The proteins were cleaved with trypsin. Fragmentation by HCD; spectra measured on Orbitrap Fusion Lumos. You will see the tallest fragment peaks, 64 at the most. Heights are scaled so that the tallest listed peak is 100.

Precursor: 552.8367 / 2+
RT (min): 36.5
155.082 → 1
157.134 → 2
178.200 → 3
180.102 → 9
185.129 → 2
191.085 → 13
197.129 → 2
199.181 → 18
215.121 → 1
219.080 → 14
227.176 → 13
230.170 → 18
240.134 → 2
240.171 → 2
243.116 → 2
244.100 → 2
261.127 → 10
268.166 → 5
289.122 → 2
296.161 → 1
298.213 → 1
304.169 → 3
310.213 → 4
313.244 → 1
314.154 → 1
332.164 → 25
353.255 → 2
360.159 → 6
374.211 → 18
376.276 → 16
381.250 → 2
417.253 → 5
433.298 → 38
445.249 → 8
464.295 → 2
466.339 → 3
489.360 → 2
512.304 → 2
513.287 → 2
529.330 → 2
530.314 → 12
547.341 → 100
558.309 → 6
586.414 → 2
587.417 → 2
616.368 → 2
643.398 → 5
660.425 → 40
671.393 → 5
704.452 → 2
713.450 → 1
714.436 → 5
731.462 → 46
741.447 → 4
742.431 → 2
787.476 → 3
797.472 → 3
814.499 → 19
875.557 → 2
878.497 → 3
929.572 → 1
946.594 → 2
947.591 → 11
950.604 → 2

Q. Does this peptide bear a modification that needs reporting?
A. Yes: oxidation on M3 and a TMT 6/10/11-plex tag on K8.

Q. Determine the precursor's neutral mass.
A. Subtract 1.00728 from the m/z and multiply the result by 2: 1103.659 Da.

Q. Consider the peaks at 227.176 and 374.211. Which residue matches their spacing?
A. Delta = 147.035; match: methionine (M) with oxidation (residue mass 147.035).

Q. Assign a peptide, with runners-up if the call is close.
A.
1. ILM(ox)AINGK(tmt) (secure)

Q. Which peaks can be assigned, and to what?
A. 376.276 [y1] | 433.298 [y2] | 547.341 [y3] | 660.425 [y4] | 731.462 [y5] | 878.497 [y6] | 227.176 [b2] | 374.211 [b3] | 445.249 [b4] | 529.330 [y3-H2O] | 530.314 [y3-NH3] | 643.398 [y4-NH3] | 714.436 [y5-NH3] | 814.499 [y6-CH4SO] | 310.213 [b3-CH4SO] | 381.250 [b4-CH4SO] | 199.181 [a2] | 417.253 [a4] | 157.134 [int. AI-CO] | 185.129 [int. AI] | 191.085 [int. M(ox)A-CO] | 219.080 [int. M(ox)A] | 261.127 [int. LM(ox)] | 332.164 [int. LM(ox)A] | 230.170 [intact tag]